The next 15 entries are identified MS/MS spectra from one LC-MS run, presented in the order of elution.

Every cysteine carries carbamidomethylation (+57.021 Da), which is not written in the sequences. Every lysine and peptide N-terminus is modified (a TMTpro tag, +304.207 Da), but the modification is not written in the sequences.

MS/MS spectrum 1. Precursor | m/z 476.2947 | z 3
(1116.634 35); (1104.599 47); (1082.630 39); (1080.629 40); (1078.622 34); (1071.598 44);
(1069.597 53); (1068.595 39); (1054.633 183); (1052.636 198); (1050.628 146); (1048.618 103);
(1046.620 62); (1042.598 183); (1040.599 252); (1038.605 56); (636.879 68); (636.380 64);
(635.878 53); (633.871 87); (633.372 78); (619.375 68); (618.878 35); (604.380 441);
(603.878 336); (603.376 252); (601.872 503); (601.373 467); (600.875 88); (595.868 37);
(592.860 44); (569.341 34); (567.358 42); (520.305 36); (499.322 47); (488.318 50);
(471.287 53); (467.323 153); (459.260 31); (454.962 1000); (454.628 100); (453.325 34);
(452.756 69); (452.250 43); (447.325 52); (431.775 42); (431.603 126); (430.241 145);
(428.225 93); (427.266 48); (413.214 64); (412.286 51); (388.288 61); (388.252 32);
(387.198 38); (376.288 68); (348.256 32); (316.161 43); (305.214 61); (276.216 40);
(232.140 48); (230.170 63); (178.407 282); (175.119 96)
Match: M(+15.99)LKPTGR
Certainty: fairly confident, 90%
Could also be: none found
Explained intensity: 22%
Fragment annotation: y1 at 175.119, y2 at 232.140, tag ion at 305.214, y3-NH3 at 316.161, y4-NH3 at 413.214, y4 at 430.241, y5 2+ at 431.775, b1 at 452.250, p-CH4SO 3+ at 454.962, y6 2+ at 488.318, b3 2+ at 499.322

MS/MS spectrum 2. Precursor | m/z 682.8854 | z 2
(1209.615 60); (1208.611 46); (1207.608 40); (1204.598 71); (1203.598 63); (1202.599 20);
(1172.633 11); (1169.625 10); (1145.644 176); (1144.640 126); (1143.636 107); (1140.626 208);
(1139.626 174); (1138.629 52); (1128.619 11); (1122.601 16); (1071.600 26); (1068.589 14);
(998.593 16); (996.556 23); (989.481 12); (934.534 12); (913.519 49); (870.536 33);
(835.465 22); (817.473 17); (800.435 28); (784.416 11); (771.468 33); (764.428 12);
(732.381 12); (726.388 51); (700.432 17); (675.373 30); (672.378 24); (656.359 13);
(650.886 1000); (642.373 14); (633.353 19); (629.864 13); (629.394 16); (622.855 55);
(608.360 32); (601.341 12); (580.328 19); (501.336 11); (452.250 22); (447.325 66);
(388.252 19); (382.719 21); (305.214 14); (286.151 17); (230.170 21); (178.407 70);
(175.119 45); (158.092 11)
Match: M(+15.99)IQAAVQQR
Certainty: fairly confident, 90%
Could also be: none found
Explained intensity: 45%
Fragment annotation: y1-NH3 at 158.092, y1 at 175.119, y2-NH3 at 286.151, tag ion at 305.214, b1 at 452.250, b2-CH4SO at 501.336, y5 at 601.341, b3-CH4SO at 629.394, p-CH4SO 2+ at 650.886, y6 at 672.378, b4-CH4SO at 700.432, b4 at 764.428, b5-CH4SO at 771.468, y7 at 800.435, b5 at 835.465, b6-CH4SO at 870.536, y8 at 913.519, b6 at 934.534, b7-CH4SO at 998.593, b8-H2O at 1172.633

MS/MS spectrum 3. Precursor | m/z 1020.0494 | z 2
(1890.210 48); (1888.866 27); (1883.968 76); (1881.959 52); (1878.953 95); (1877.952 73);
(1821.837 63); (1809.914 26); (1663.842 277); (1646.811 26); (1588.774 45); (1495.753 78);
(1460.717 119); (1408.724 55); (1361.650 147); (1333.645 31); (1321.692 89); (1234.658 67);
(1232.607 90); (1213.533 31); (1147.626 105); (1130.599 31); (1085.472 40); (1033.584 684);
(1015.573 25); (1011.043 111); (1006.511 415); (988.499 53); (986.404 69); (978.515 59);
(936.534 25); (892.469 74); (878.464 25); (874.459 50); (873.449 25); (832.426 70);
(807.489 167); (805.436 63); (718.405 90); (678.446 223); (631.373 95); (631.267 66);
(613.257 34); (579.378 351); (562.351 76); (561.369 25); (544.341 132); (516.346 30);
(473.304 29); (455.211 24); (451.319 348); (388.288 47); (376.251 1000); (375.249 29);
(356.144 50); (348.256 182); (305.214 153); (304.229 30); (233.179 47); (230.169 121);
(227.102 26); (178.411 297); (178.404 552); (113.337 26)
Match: APASSSSNPEEVQK
Certainty: confident, 99%
Could also be: none found
Explained intensity: 75%
Fragment annotation: int PE at 227.102, tag ion at 305.214, a1 at 348.256, int PEE at 356.144, b1 at 376.251, y1 at 451.319, int PEEV at 455.211, b2 at 473.304, a3 at 516.346, b3 at 544.341, y2-H2O at 561.369, y2-NH3 at 562.351, y2 at 579.378, b4 at 631.373, y3 at 678.446, b5 at 718.405, b6 at 805.436, y4 at 807.489, y13 2+ at 832.426, b7-H2O at 874.459, b7 at 892.469, y5 at 936.534, a8 at 978.515, b8-H2O at 988.499, b8 at 1006.511, p-H2O 2+ at 1011.043, y6-H2O at 1015.573, y6 at 1033.584, y7-NH3 at 1130.599, y7 at 1147.626, b10 at 1232.607, y8 at 1234.658, y9 at 1321.692, a11 at 1333.645, b11 at 1361.650, y10 at 1408.724, b12 at 1460.717, y11 at 1495.753, b13 at 1588.774, y13-NH3 at 1646.811, y13 at 1663.842

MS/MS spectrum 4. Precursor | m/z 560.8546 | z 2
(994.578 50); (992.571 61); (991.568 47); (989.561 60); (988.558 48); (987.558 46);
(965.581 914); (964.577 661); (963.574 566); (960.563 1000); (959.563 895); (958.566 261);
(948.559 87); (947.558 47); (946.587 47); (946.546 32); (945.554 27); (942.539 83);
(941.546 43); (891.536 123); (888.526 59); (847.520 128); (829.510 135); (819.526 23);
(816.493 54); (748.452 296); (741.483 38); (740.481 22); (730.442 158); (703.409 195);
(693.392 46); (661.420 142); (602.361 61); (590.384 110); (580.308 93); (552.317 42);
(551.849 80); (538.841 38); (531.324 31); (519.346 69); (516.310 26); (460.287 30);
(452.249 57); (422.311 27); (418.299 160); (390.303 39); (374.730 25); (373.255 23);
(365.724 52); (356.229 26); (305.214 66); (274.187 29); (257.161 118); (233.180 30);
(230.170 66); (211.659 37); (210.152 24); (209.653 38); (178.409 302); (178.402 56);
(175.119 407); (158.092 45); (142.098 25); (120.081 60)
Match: LTAASVVR
Certainty: confident, 99%
Could also be: none found
Explained intensity: 28%
Fragment annotation: y1-NH3 at 158.092, y1 at 175.119, y2-NH3 at 257.161, y2 at 274.187, tag ion at 305.214, y3-NH3 at 356.229, y3 at 373.255, a1 at 390.303, b1 at 418.299, y4 at 460.287, b2 at 519.346, y5 at 531.324, p-H2O 2+ at 551.849, b3 at 590.384, y6 at 602.361, b4 at 661.420, y7 at 703.409, b5-H2O at 730.442, b5 at 748.452, a6 at 819.526, b6-H2O at 829.510, b6 at 847.520, b7 at 946.587

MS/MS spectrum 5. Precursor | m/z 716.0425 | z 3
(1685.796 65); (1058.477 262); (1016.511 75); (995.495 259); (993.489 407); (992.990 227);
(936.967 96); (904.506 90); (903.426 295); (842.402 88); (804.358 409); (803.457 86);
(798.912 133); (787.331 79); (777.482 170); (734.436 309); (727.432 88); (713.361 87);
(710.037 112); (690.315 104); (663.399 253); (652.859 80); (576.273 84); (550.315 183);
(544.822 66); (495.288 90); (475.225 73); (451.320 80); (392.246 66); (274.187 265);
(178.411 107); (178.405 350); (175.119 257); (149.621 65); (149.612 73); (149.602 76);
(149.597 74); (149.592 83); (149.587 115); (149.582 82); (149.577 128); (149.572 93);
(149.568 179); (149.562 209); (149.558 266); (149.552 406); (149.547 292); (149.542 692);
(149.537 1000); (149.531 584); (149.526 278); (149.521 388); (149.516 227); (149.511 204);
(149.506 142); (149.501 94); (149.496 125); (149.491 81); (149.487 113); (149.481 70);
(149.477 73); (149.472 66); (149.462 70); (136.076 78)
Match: RPSVASSVSEEYFEVR
Certainty: fairly confident, 90%
Could also be: none found
Explained intensity: 14%
Fragment annotation: immonium Y at 136.076, y1 at 175.119, y2 at 274.187, b7 2+ at 495.288, b8 2+ at 544.822, b10 2+ at 652.859, p-H2O 3+ at 710.037, y5 at 713.361, b12 2+ at 798.912, y6 at 842.402, b14 2+ at 936.967, y8 at 1058.477, y15 at 1685.796

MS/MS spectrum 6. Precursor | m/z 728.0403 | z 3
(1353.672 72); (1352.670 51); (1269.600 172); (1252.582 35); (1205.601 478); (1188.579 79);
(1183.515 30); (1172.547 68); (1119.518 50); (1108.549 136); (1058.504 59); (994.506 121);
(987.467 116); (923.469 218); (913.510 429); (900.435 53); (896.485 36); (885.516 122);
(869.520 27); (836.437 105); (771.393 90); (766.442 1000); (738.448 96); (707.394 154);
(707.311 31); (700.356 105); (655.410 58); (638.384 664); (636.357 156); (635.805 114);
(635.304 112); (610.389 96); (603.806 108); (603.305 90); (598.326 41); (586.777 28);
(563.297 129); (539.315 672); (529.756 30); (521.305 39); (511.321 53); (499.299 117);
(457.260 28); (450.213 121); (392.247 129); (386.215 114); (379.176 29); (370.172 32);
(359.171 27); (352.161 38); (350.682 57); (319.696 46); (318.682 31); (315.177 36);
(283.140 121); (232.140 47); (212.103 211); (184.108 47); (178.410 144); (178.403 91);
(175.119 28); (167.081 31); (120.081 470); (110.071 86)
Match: SFVQFPNASEAHLAM(+15.99)GR
Certainty: confident, 99%
Could also be: none found
Explained intensity: 92%
Fragment annotation: immonium H at 110.071, immonium F at 120.081, y1 at 175.119, int PN-CO at 184.108, int PN at 212.103, y2 at 232.140, int PNA at 283.140, y3-CH4SO at 315.177, y6-CH4SO 2+ at 318.682, y6 2+ at 350.682, int FPN at 359.171, int PNAS at 370.172, y3 at 379.176, y4-CH4SO at 386.215, b1 at 392.247, y4 at 450.213, y5-CH4SO at 499.299, a2 at 511.321, b2-H2O at 521.305, y10 2+ at 529.756, b2 at 539.315, y5 at 563.297, y11 2+ at 586.777, y12-CH4SO 2+ at 603.305, y12-CH4SO 2+ M+1 at 603.806, a3 at 610.389, y12 2+ at 635.304, y12 2+ M+1 at 635.805, y6-CH4SO at 636.357, b3 at 638.384, y6 at 700.356, y7-CH4SO at 707.394, a4 at 738.448, b4 at 766.442, y7 at 771.393, y8-CH4SO at 836.437, a5 at 885.516, b5-NH3 at 896.485, y8 at 900.435, b5 at 913.510, y9-CH4SO at 923.469, y9 at 987.467, y10-CH4SO at 994.506, y10 at 1058.504, y11-CH4SO at 1108.549, y11 at 1172.547, y12-CH4SO at 1205.601, y12-NH3 at 1252.582, y12 at 1269.600, y13-CH4SO at 1352.670, y13-CH4SO M+1 at 1353.672

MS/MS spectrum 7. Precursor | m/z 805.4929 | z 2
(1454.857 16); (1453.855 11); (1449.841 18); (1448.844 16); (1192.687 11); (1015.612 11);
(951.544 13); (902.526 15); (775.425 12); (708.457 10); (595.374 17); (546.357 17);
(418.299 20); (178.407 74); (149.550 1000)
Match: LQINELSGK
Certainty: fairly confident, 90%
Could also be: none found
Explained intensity: 9%
Fragment annotation: b1 at 418.299, b2 at 546.357, y3 at 595.374, y4 at 708.457, b5 at 902.526, y6 at 951.544, b6 at 1015.612, y8 at 1192.687

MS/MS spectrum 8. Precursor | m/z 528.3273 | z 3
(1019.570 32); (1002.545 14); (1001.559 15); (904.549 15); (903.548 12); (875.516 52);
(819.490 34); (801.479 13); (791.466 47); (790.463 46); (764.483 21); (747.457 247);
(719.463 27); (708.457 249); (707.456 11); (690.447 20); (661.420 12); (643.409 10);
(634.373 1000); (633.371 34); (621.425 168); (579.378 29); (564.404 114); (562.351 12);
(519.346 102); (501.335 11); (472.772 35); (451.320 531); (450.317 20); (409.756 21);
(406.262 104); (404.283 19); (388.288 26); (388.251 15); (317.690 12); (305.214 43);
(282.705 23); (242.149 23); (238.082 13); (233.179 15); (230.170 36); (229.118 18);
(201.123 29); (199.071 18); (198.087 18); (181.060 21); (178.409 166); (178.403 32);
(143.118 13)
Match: TLDLQSGLK
Certainty: confident, 99%
Could also be: none found
Explained intensity: 80%
Fragment annotation: int LD-CO at 201.123, int LD at 229.118, int LQ at 242.149, y2 2+ at 282.705, tag ion at 305.214, b1 at 406.262, y5-H2O 2+ at 409.756, y1 at 451.320, b2-H2O at 501.335, b2 at 519.346, y2 at 564.404, y3 at 621.425, b3 at 634.373, y4-H2O at 690.447, y4 at 708.457, a4 at 719.463, b4 at 747.457, y5-NH3 at 819.490, b5 at 875.516, b7-H2O at 1001.559, b7-NH3 at 1002.545, b7 at 1019.570

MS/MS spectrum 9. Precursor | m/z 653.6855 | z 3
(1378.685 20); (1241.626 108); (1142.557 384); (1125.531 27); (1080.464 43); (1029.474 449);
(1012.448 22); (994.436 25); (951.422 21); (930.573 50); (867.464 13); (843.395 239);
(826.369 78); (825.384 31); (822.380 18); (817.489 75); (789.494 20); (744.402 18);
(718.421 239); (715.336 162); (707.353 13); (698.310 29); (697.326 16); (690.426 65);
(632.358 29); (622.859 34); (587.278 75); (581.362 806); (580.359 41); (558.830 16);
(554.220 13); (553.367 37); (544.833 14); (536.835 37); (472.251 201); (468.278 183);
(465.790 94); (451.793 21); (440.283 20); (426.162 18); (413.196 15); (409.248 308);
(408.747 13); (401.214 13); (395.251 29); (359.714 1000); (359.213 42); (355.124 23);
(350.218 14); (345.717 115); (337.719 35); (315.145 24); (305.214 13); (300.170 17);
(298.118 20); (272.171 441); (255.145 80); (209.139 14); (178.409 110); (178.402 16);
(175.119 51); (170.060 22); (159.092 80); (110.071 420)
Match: YLHVLWQQDAEPR
Certainty: confident, 99%
Could also be: none found
Explained intensity: 89%
Fragment annotation: immonium H at 110.071, immonium W at 159.092, y1 at 175.119, y2-NH3 at 255.145, y2 at 272.171, int LW at 300.170, tag ion at 305.214, int WQ at 315.145, int LHV at 350.218, b3 2+ at 359.714, y3 at 401.214, b4 2+ at 409.248, y7-H2O 2+ at 413.196, a1 at 440.283, b5 2+ at 465.790, b1 at 468.278, y4 at 472.251, a2 at 553.367, b6 2+ at 558.830, b2 at 581.362, y5 at 587.278, b7 2+ at 622.859, a3 at 690.426, y6-H2O at 697.326, y6-NH3 at 698.310, y6 at 715.336, b3 at 718.421, b9 2+ at 744.402, a4 at 789.494, b4 at 817.489, y7-H2O at 825.384, y7-NH3 at 826.369, y7 at 843.395, b5 at 930.573, y8-NH3 at 1012.448, y8 at 1029.474, y9-NH3 at 1125.531, y9 at 1142.557, y10 at 1241.626, y11 at 1378.685

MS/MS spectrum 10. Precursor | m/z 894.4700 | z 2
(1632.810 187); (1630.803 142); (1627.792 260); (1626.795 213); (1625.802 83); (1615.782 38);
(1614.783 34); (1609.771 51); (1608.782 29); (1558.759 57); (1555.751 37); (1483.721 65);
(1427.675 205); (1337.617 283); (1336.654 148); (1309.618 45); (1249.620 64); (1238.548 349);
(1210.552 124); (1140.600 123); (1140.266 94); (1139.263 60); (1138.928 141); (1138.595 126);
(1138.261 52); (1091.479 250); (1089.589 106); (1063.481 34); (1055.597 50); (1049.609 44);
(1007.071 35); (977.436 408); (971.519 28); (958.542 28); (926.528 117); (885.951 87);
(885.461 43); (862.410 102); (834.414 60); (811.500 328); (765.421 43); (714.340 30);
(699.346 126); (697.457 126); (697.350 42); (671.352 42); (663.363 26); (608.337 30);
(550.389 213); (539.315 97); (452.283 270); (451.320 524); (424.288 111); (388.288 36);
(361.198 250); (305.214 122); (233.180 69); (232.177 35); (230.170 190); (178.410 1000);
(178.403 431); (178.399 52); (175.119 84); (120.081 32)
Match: FSCYDNFVK
Certainty: confident, 99%
Could also be: none found
Explained intensity: 48%
Fragment annotation: immonium F at 120.081, tag ion at 305.214, a1 at 424.288, y1 at 451.320, b1 at 452.283, b2 at 539.315, y2 at 550.389, a3 at 671.352, y3 at 697.457, b3 at 699.346, y4 at 811.500, a4 at 834.414, b4 at 862.410, p-H2O 2+ at 885.461, p-NH3 2+ at 885.951, y5 at 926.528, b5 at 977.436, a6 at 1063.481, y6 at 1089.589, b6 at 1091.479, a7 at 1210.552, b7 at 1238.548, y7 at 1249.620, a8 at 1309.618, y8 at 1336.654, b8 at 1337.617

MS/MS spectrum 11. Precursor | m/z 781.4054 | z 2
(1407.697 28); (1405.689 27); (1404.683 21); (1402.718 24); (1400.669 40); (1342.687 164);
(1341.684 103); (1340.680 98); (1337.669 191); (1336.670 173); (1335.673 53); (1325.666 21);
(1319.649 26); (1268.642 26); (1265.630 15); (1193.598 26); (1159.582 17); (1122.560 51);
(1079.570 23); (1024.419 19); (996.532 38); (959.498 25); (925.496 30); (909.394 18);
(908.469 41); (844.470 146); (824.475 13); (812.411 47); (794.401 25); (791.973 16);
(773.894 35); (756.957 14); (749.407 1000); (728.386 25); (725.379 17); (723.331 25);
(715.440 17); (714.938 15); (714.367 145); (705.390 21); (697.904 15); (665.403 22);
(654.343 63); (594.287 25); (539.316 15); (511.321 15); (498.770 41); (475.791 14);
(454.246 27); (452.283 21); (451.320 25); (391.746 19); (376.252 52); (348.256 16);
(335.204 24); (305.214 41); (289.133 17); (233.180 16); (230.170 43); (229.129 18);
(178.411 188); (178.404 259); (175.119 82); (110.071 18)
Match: AYDASLAM(+15.99)LMR
Certainty: fairly confident, 85%
Could also be: AYDASLAMLM(+15.99)R - doubtful, 5%
Explained intensity: 44%
Fragment annotation, taking the likeliest candidate: y1 at 175.119, y2-NH3 at 289.133, tag ion at 305.214, a1 at 348.256, b1 at 376.252, a2 at 511.321, b2 at 539.316, b3 at 654.343, b4 at 725.379, p-CH4SO 2+ at 749.407, b5-H2O at 794.401, b5 at 812.411, y8-CH4SO at 844.470, y8 at 908.469, b6 at 925.496, y9-CH4SO at 959.498, b7 at 996.532, b8-CH4SO at 1079.570, y10-CH4SO at 1122.560

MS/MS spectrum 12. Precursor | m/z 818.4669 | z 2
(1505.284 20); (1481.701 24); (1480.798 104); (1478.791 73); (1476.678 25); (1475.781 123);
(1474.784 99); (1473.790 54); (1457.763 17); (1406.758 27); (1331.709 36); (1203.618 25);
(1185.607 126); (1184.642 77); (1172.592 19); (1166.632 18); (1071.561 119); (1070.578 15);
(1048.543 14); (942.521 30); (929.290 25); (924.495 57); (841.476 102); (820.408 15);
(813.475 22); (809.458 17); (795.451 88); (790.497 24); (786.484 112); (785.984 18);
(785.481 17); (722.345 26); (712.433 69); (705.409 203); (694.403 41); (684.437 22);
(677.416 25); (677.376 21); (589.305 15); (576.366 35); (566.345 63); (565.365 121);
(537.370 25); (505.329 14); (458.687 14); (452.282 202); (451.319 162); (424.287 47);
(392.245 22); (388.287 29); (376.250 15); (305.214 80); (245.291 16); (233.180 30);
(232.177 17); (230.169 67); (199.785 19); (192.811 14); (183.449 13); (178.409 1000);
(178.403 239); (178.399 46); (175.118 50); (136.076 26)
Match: FLTEFQDK
Certainty: confident, 99%
Could also be: none found
Explained intensity: 31%
Fragment annotation: tag ion at 305.214, a1 at 424.287, y1 at 451.319, b1 at 452.282, a2 at 537.370, b2 at 565.365, y2 at 566.345, y3-NH3 at 677.376, y3 at 694.403, b4 at 795.451, p-H2O 2+ at 809.458, y4 at 841.476, b5 at 942.521, b6 at 1070.578, y6 at 1071.561, y7-H2O at 1166.632, y7 at 1184.642, b7 at 1185.607

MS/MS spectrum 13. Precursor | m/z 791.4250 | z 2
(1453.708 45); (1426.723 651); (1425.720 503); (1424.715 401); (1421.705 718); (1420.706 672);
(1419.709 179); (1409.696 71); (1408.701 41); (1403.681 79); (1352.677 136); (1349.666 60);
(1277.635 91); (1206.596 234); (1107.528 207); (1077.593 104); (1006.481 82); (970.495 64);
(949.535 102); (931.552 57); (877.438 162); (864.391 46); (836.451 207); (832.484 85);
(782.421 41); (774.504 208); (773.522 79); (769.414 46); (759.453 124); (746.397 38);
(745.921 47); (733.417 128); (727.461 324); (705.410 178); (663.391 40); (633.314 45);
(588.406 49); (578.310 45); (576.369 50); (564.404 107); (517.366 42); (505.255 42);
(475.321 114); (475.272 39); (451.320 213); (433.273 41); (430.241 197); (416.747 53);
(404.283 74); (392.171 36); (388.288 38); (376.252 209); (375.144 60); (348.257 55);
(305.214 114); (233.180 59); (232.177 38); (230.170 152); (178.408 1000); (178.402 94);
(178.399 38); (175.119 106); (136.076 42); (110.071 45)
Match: AVTEMLQLCGR
Certainty: confident, 99%
Could also be: none found
Explained intensity: 23%
Fragment annotation: y1 at 175.119, tag ion at 305.214, a1 at 348.257, y3-NH3 at 375.144, b1 at 376.252, y3 at 392.171, b2 at 475.321, y4 at 505.255, b3 at 576.369, y5 at 633.314, b4 at 705.410, y6 at 746.397, p-H2O 2+ at 782.421, b5 at 836.451, y7 at 877.438, b6 at 949.535, y8 at 1006.481, b7 at 1077.593, y9 at 1107.528, y10 at 1206.596

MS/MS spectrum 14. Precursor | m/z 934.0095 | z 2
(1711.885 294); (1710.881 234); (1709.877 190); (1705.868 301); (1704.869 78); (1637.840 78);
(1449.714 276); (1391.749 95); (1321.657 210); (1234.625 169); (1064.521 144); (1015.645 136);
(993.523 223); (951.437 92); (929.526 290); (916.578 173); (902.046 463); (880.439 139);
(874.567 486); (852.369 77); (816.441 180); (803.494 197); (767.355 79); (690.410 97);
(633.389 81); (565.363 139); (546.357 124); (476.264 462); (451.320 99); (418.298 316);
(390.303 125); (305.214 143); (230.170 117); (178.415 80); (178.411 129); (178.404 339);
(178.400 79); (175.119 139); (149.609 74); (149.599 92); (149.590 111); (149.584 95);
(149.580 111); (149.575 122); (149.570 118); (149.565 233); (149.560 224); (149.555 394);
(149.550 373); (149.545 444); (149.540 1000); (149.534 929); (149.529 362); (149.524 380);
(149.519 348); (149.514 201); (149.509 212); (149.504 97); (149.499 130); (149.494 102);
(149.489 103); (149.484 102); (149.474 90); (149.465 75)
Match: LQSGILVCTDVMAR
Certainty: confident, 99%
Could also be: none found
Explained intensity: 22%
Fragment annotation: y1 at 175.119, tag ion at 305.214, a1 at 390.303, b1 at 418.298, y4 at 476.264, b2 at 546.357, b3 at 633.389, b4 at 690.410, b5 at 803.494, y7 at 852.369, b6 at 916.578, y8 at 951.437, b7 at 1015.645, y9 at 1064.521, y11 at 1234.625, y12 at 1321.657, b10 at 1391.749, y13 at 1449.714
Likely interfering peptide: GM(+15.99)EELIPLVNK, charge 2, m/z 934.05; its peaks: y1 at 451.320, y2 at 565.363, b4 at 767.355, y5 at 874.567, b5 at 880.439, b6 at 993.523

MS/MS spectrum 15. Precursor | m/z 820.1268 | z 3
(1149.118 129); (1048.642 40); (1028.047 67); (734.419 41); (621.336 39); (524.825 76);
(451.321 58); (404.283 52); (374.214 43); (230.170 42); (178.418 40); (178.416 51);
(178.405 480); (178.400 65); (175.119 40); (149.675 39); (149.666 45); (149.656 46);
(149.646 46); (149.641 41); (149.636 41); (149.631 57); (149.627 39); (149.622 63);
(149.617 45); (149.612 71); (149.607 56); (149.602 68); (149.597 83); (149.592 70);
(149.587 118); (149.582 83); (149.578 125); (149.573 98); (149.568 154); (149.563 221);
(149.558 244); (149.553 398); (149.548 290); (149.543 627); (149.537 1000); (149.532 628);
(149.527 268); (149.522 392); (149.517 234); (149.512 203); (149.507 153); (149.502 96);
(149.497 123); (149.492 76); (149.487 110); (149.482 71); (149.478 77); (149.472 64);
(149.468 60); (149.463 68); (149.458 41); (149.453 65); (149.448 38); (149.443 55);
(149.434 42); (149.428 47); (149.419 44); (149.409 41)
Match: VCGLATFEIDLKEAQR
Certainty: fairly confident, 90%
Could also be: none found
Explained intensity: 5%
Fragment annotation: y1 at 175.119, y3 at 374.214, b1 at 404.283, y6 2+ at 524.825, b3 at 621.336, b4 at 734.419, y15 2+ at 1028.047, y6 at 1048.642

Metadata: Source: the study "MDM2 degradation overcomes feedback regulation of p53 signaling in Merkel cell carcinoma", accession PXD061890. Origin (species): Homo sapiens. Proteolytic enzyme: trypsin. Which instrument and fragmentation? Orbitrap Fusion Lumos and HCD.